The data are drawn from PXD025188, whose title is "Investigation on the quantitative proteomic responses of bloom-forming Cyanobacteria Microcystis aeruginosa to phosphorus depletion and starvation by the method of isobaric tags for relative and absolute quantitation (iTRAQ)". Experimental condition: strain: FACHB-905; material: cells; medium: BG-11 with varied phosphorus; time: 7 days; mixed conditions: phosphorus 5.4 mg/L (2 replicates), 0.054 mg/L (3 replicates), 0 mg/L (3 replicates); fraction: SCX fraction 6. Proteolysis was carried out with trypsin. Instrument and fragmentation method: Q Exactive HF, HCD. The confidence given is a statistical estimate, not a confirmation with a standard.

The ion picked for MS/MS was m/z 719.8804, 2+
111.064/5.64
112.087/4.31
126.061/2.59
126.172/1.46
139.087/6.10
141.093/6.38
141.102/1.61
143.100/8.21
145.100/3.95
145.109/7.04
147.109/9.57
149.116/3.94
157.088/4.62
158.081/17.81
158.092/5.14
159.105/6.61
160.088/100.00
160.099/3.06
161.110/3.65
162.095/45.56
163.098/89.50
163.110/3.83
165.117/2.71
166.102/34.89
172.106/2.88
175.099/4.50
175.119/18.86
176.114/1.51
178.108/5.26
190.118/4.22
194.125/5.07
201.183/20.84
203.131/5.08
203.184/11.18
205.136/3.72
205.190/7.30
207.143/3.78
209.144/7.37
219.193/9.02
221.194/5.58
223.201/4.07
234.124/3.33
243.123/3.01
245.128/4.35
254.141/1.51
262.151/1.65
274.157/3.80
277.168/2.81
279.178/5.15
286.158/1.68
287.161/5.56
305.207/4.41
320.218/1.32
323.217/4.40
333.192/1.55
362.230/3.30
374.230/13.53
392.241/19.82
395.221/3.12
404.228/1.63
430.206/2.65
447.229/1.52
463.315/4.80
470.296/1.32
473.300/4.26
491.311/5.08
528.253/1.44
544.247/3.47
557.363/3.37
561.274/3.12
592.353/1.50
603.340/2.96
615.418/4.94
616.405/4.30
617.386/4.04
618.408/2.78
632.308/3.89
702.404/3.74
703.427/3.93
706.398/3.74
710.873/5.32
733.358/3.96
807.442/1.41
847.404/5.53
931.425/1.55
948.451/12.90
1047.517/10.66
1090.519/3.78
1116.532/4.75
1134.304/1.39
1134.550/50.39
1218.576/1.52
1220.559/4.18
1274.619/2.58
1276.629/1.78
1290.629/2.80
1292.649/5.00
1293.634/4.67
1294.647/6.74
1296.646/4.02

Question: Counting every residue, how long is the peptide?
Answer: A total of 11 residues.

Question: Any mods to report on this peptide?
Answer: Yes, an iTRAQ 8-plex tag on the N-terminus.

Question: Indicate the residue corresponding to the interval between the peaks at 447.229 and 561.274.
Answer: Observed difference: 114.045. Matching residue: asparagine (N). Residue mass: 114.043.

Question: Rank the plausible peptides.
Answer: [+304.2054]-SVTNTANNASR, 99%

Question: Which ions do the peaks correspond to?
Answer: 175.119 -> y1, 262.151 -> y2, 333.192 -> y3, 447.229 -> y4, 561.274 -> y5, 632.308 -> y6, 733.358 -> y7, 847.404 -> y8, 948.451 -> y9, 1047.517 -> y10, 392.241 -> b1, 491.311 -> b2, 592.353 -> b3, 706.398 -> b4, 807.442 -> b5, 158.092 -> y1-NH3, 245.128 -> y2-NH3, 430.206 -> y4-NH3, 544.247 -> y5-NH3, 931.425 -> y9-NH3, 473.300 -> b2-H2O, 463.315 -> a2, 710.873 -> precursor-H2O++, 112.087 -> immonium R-NH3

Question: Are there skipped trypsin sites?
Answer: No missed cleavages.

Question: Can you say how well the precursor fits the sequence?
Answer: A theoretical m/z of 719.8812 puts the error at -1.1 ppm.

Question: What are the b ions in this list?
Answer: b1, b2, b3, b4 and b5.